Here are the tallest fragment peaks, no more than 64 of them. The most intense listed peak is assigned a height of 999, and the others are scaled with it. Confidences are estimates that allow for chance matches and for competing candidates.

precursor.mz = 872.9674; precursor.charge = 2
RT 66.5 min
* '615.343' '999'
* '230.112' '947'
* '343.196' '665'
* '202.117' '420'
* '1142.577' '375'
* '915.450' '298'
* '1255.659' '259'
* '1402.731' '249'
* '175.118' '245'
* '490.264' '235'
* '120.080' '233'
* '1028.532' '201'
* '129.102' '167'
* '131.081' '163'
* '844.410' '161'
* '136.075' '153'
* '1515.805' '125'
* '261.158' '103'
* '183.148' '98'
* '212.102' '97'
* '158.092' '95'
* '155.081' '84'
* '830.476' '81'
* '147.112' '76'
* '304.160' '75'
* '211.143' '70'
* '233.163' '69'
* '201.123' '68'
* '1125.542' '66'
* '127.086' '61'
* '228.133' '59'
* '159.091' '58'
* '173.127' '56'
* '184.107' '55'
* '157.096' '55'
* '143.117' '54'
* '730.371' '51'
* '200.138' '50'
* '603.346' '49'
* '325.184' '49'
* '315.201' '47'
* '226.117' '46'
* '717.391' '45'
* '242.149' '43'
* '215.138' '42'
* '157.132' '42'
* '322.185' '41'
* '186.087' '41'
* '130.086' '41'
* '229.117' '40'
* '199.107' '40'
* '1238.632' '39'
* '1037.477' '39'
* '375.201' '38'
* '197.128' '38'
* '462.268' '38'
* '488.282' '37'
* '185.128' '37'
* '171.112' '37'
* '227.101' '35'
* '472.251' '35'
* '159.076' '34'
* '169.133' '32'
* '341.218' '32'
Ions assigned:
  175.118 y1
  304.160 y2
  615.343 y5
  730.371 y6
  844.410 y7
  915.450 y8
  1028.532 y9
  1142.577 y10
  1255.659 y11
  1402.731 y12
  1515.805 y13
  159.076 b1
  230.112 b2
  343.196 b3
  490.264 b4
  603.346 b5
  717.391 b6
  830.476 b7
  158.092 y1-NH3
  1125.542 y10-NH3
  1238.632 y11-NH3
  212.102 b2-H2O
  325.184 b3-H2O
  472.251 b4-H2O
  131.081 a1
  202.117 a2
  315.201 a3
  462.268 a4
  157.132 internal AL-CO
  171.112 internal PT-CO
  185.128 internal AL
  186.087 internal AN
  197.128 internal TI-H2O
  199.107 internal PT
  200.138 internal LN-CO
  215.138 internal TI
  228.133 internal LN
  233.163 internal LF-CO
  261.158 internal LF
  341.218 internal LNL
  375.201 internal FLN
  488.282 internal LFLN
  120.080 immonium F
Candidates:
1. (cam)-TALFLNLANDPTIER, 85%
Modifications: carbamidomethylation on the N-terminus | Theoretical neutral mass: 1743.9155 Da | Cleavages seen: 12 of 14 | Source protein: Vacuolar proton pump subunit B (PHATRDRAFT_24978, B7FQQ8) | Position in protein: 242-256 | Protein's organism: Phaeodactylum tricornutum | Measured neutral mass: 1743.920 Da | Order taken from the database: P11-I13

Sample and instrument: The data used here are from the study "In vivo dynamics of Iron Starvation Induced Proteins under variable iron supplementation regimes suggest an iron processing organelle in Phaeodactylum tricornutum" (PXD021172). Organism of origin: Phaeodactylum tricornutum. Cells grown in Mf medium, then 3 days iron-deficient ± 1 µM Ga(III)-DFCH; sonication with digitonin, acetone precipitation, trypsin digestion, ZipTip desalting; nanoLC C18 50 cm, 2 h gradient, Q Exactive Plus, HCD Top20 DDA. Experimental condition: material: cells. Cleaved with trypsin. The mass spectrometer was Q Exactive Plus.